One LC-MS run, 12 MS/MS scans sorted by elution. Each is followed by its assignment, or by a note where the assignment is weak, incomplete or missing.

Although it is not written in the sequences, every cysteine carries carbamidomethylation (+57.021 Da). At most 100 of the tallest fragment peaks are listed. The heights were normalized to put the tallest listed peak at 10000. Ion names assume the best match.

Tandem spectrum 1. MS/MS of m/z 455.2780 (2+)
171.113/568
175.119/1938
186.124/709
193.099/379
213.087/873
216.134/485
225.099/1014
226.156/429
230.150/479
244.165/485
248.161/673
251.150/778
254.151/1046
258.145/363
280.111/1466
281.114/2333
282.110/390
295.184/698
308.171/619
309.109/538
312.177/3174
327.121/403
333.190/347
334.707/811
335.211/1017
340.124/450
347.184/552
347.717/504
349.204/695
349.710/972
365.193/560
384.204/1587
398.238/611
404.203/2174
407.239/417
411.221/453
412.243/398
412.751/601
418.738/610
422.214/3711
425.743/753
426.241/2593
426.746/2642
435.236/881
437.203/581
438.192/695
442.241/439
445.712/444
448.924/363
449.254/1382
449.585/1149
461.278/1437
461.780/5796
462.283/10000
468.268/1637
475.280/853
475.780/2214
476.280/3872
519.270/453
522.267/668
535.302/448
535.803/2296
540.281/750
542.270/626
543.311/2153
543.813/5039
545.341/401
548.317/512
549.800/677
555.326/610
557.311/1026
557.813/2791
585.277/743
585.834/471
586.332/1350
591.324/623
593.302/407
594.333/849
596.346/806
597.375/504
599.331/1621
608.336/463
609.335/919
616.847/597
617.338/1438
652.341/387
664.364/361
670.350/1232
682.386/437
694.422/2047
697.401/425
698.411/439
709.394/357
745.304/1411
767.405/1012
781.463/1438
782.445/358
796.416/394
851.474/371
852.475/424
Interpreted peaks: nothing assigned
Assignment: unidentified
Precursor neutral mass: 908.541 Da

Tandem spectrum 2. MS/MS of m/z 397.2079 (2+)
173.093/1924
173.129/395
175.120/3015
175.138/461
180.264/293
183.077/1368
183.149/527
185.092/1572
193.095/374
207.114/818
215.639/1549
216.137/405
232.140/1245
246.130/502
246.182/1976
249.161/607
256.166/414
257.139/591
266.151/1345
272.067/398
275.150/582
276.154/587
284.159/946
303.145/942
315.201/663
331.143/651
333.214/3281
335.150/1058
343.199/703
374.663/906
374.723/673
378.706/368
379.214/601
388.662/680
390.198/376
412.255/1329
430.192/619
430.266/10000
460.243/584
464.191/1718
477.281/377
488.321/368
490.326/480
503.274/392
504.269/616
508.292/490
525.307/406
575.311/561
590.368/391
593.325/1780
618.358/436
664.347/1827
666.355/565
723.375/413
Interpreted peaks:
* 173.09 = a2
* 183.08 = b2-H2O
* 185.09 = internal PS
* 215.64 = y4++
* 246.18 = y2
* 266.15 = internal PSV-H2O
* 284.16 = internal PSV
* 315.20 = y3-H2O
* 333.21 = y3
* 412.26 = y4-H2O
* 430.27 = y4
* 575.31 = y5-H2O
* 593.33 = y5
Assignment: EAYPSVK
Certainty: fair
Precursor neutral mass: 792.401 Da

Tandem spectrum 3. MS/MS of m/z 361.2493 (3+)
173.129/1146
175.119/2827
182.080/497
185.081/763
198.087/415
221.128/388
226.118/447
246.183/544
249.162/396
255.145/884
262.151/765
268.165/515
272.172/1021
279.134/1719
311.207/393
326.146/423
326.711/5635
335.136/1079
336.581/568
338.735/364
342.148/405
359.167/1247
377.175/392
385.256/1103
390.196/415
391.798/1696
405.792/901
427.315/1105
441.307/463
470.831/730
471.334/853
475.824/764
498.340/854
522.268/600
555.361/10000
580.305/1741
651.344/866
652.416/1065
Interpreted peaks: nothing assigned
Assignment: unassigned
Precursor neutral mass: 1080.726 Da

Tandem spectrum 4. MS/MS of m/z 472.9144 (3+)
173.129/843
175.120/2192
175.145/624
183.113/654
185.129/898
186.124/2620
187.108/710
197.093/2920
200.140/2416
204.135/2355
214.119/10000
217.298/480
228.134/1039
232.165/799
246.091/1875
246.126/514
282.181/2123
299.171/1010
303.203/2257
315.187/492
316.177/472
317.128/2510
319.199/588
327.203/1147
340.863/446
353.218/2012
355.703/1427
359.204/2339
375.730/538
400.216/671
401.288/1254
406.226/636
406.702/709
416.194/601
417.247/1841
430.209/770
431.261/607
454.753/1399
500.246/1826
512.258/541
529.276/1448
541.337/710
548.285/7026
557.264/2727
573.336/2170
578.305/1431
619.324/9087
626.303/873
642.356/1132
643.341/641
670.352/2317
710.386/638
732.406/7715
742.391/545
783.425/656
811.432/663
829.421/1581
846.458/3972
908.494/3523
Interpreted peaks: nothing assigned
Assignment: unidentified
Precursor neutral mass: 1415.721 Da
Seems to contain ions of: VNLAMNVGK (2+, m/z 473.26): y2 204.14, b2 214.12, y3 303.20, b3 327.20, y4 417.25, b5 529.28, y5 548.29, y6 619.32, y7 732.41, b7 742.39

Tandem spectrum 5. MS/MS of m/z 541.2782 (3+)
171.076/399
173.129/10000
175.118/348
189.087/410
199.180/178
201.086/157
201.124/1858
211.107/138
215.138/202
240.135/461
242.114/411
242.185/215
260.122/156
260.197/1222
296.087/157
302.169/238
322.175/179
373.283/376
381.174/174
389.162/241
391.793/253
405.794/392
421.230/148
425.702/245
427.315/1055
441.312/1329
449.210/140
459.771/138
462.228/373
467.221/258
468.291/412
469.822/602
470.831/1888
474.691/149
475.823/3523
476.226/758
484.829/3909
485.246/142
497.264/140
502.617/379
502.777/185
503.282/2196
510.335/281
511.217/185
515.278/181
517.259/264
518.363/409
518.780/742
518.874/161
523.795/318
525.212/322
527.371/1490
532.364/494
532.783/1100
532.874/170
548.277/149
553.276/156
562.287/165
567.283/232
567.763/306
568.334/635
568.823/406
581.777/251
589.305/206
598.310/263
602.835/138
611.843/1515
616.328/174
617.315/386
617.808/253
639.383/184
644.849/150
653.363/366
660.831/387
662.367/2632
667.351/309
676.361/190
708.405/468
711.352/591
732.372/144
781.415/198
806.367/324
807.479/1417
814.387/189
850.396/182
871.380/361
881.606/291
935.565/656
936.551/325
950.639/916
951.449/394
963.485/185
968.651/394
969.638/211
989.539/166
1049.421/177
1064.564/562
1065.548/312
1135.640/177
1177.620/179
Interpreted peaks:
* 173.13 = a2
* 201.12 = b2
* 242.11 = internal TSA-H2O
* 242.19 = y2-H2O
* 260.12 = internal TSA
* 260.20 = y2
* 302.17 = b3
* 373.28 = y3
* 468.29 = y8-H3PO4++
* 510.34 = y4
* 568.33 = y10-H3PO4++
* 611.84 = y11-H3PO4++
* 617.32 = y10++
* 639.38 = y5
* 660.83 = y11++
* 662.37 = y12-H3PO4++
* 708.41 = y6-H3PO4
* 711.35 = y12++
* 806.37 = y6
* 807.48 = y7-H3PO4
* 935.57 = y8-H3PO4
* 1135.64 = y10-H3PO4
Assignment: SLTSAEKVS(ph)EHILK
Certainty: firm
Molecular formula: C67H117N18O26P
Theoretical neutral mass: 1620.8124 Da
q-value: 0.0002
Precursor neutral mass: 1620.813 Da

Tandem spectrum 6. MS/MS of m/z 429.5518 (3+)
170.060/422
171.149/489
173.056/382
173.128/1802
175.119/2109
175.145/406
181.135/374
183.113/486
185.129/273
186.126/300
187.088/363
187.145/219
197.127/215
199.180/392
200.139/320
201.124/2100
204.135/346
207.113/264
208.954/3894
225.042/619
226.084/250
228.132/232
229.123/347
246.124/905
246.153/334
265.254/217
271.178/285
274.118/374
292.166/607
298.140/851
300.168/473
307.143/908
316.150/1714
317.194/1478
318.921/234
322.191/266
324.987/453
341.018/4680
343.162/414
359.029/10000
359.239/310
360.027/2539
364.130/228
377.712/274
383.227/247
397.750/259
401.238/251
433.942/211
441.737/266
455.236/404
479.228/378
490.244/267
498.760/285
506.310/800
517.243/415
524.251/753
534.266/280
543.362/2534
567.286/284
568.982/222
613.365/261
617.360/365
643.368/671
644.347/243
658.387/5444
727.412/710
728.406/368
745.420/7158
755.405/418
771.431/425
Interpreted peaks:
* 175.12 = y1
* 246.12 = a2
* 271.18 = y2-NH3
* 274.12 = b2
* 322.19 = y5++
* 359.24 = y3
* 441.74 = y7-NH3++
* 498.76 = y8-NH3++
* 506.31 = y4
* 643.37 = y5
* 771.43 = y6
Assignment: SWNQQHFALR
Certainty: good
Molecular formula: C58H83N19O15
Theoretical neutral mass: 1285.6316 Da
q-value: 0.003
Precursor neutral mass: 1285.634 Da
Likely co-fragmented peptide: LSDLIAAR (2+, m/z 429.76): b2 201.12, b3 316.15, y3 317.19, y5 543.36, y6 658.39, y7 745.42

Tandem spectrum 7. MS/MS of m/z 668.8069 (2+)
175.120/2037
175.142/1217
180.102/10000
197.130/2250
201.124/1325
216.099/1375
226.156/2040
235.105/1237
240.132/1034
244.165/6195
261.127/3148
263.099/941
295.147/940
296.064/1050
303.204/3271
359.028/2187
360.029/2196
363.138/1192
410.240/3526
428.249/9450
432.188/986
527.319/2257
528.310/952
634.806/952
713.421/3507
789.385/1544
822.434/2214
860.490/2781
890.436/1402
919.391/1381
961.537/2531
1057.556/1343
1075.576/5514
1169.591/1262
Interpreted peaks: nothing assigned
Assignment: no confident match
Precursor neutral mass: 1335.599 Da
Seems to contain ions of: IM(ox)NTFSVVPSPK (2+, m/z 668.35): y2 244.17, b2 261.13, y4 428.25, y5 527.32, y7 713.42, y8 860.49, y9 961.54, y10 1075.58

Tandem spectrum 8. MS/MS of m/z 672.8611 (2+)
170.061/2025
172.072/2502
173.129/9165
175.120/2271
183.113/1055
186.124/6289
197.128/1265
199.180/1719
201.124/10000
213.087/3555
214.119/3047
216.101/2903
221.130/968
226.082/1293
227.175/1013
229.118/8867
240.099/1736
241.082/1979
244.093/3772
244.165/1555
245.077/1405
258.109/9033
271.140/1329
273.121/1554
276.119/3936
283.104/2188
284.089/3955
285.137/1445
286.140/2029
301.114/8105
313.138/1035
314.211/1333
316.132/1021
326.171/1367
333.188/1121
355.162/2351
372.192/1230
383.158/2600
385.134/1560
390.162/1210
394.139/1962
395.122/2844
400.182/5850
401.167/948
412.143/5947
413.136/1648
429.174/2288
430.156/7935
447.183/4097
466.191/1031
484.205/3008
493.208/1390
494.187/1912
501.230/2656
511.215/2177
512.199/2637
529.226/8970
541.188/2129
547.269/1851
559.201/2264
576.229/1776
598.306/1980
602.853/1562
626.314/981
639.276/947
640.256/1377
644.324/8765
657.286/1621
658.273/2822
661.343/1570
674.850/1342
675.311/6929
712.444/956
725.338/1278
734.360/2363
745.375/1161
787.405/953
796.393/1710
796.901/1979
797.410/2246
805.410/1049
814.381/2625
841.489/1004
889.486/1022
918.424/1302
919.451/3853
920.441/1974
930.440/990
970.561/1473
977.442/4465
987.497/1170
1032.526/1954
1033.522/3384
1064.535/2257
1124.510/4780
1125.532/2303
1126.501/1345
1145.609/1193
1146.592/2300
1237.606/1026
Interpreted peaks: nothing assigned
Assignment: unknown
Precursor neutral mass: 1343.708 Da

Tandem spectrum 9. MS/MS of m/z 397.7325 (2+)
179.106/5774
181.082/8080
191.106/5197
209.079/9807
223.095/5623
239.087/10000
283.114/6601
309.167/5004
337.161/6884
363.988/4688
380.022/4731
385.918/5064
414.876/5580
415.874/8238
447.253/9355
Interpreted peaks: nothing assigned
Assignment: unassigned
Precursor neutral mass: 793.450 Da

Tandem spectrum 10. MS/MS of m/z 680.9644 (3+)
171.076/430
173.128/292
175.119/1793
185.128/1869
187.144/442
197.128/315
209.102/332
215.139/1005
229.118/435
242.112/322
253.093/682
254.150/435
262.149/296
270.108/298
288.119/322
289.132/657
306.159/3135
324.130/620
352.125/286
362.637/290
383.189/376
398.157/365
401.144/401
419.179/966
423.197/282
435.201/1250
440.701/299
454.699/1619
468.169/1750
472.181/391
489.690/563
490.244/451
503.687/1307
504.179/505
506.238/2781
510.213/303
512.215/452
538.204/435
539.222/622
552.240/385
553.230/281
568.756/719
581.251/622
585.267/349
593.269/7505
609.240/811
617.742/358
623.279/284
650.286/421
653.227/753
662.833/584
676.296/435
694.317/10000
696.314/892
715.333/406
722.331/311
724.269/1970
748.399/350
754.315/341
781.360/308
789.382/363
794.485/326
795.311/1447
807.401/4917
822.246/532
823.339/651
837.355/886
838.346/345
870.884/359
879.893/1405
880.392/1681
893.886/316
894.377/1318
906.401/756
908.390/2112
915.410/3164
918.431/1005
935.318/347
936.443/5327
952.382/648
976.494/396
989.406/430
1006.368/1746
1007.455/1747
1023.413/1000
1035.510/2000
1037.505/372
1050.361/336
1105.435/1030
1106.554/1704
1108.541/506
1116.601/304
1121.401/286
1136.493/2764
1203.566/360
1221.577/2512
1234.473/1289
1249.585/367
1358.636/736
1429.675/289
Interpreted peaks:
* 175.12 = y1
* 185.13 = b2
* 187.14 = internal LT-CO
* 197.13 = internal LT-H2O
* 209.10 = internal AH
* 215.14 = internal LT
* 229.12 = internal VE
* 253.09 = internal HD
* 254.15 = b3-H3PO4
* 270.11 = internal SAE-H2O
* 288.12 = internal SAE
* 289.13 = y2-NH3
* 306.16 = y2
* 324.13 = a3
* 352.13 = b3
* 383.19 = b4-H3PO4
* 419.18 = b8-H3PO4++
* 423.20 = internal HDAV
* 435.20 = y3
* 454.70 = b9-H3PO4++
* 468.17 = b8++
* 503.69 = b9++
* 506.24 = y4
* 568.76 = b11-H3PO4++
* 585.27 = b6-H3PO4
* 593.27 = y5
* 617.74 = b11++
* 694.32 = y6
* 715.33 = y13++
* 722.33 = b7-H3PO4
* 807.40 = y7
* 837.36 = b8-H3PO4
* 879.89 = y16-H3PO4++
* 880.39 = y16-H3PO4++ isotope
* 908.39 = b9-H3PO4
* 915.41 = y17-H3PO4++
* 918.43 = y8-H2O
* 936.44 = y8
* 1006.37 = b9
* 1007.46 = b10-H3PO4
* 1035.51 = y9
* 1105.44 = b10
* 1106.55 = y10
* 1136.49 = b11-H3PO4
* 1203.57 = y11-H2O
* 1221.58 = y11
* 1234.47 = b11
* 1249.59 = b12-H3PO4
* 1358.64 = y12
* 1429.68 = y13
Assignment: IAS(ph)EMAHDAVELTSAEMR
Certainty: firm
Molecular formula: C80H134N23O33PS2
Theoretical neutral mass: 2039.8693 Da
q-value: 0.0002
Precursor neutral mass: 2039.871 Da

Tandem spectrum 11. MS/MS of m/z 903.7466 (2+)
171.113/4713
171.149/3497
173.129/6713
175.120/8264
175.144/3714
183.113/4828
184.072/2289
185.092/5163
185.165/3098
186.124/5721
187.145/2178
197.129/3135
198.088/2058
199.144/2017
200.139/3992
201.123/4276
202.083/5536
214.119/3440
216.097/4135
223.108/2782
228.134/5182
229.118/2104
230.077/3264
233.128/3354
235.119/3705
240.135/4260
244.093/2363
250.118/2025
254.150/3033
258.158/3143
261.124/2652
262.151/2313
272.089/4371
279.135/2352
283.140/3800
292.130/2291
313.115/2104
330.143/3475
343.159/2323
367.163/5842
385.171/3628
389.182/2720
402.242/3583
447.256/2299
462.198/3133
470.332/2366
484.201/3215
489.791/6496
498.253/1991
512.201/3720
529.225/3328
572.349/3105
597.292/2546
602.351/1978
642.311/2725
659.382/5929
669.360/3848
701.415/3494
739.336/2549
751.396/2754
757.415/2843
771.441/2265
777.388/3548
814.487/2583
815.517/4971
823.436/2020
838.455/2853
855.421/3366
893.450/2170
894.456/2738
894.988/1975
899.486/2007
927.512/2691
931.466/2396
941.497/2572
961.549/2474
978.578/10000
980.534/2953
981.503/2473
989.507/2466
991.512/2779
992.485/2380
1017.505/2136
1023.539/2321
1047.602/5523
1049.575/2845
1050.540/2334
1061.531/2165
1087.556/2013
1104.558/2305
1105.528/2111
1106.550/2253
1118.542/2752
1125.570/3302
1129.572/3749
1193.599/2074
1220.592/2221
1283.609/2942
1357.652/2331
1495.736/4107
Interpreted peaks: nothing assigned
Assignment: unknown
Precursor neutral mass: 1805.479 Da

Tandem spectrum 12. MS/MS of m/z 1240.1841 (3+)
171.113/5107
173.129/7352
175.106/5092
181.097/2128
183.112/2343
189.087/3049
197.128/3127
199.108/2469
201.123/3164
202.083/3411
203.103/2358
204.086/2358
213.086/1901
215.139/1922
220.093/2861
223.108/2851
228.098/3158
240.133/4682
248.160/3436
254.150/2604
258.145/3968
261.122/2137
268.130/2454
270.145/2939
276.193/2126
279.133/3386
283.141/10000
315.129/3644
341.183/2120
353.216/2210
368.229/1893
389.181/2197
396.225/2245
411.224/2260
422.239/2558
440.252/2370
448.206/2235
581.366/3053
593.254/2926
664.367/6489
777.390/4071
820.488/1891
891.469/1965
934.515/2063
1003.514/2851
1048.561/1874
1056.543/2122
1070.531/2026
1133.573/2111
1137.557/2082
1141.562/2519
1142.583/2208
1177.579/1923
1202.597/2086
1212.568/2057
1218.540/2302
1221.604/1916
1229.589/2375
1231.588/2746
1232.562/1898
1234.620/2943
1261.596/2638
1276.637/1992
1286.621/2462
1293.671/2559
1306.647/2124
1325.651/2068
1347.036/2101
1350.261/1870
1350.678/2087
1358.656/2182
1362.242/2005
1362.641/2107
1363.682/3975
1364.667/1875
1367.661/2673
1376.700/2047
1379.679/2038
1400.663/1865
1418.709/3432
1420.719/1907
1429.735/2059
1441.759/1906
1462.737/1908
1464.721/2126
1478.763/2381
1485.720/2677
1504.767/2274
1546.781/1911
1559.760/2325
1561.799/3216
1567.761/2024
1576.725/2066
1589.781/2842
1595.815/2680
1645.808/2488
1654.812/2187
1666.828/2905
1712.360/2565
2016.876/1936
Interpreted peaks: nothing assigned
Assignment: unassigned
Precursor neutral mass: 3717.530 Da

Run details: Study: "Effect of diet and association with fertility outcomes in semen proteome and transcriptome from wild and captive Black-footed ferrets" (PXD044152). The sample was obtained from Mustela nigripes. Semen from wild and captive black-footed ferrets kept on different diets (wild prairie dog diet, control horsemeat diet, vitamin E supplemented diet, carcass diet) was profiled by proteomics and transcriptomics to explore links between diet, captivity and fertility. For proteomics, semen from animals of the same diet group was pooled because protein amounts were small. Recorded for this sample: material: semen (pooled by diet group); method: C18 nanoLC 60 min, Orbitrap Exploris 480, data-dependent acquisition. The proteins had been digested by trypsin.